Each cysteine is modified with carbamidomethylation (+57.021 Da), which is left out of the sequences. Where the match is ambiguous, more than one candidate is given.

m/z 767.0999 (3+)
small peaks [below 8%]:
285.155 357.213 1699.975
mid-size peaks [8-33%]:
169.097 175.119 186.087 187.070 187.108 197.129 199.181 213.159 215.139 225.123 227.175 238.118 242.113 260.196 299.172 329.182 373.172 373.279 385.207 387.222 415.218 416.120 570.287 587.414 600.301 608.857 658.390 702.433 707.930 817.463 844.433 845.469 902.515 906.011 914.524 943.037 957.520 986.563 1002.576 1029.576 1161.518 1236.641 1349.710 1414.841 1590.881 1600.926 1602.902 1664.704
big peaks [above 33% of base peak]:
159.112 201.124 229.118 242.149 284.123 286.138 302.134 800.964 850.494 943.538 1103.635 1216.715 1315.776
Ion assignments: 225.123 -> b2-NH3; 242.149 -> b2; 260.196 -> y2; 329.182 -> b3; 357.213 -> y3-NH3; 845.469 -> y14²⁺; 1029.576 -> y18²⁺; 1236.641 -> y10; 1349.710 -> y11; 1590.881 -> y13
Best candidate: LQSPAIVLQLHQFAHLENLK
Confidence: 90%
Modified residues: none | Calculated monoisotopic mass: 2298.2848 Da | Mass error: -3.0 ppm | Share of listed intensity explained: 13% | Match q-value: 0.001

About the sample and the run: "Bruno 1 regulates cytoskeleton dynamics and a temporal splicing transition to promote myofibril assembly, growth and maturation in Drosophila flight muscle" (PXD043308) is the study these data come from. The biological source of the sample is Drosophila melanogaster. Sample details: material: flight muscle. The proteins underwent trypsin digestion. Acquired on Q Exactive HF with HCD.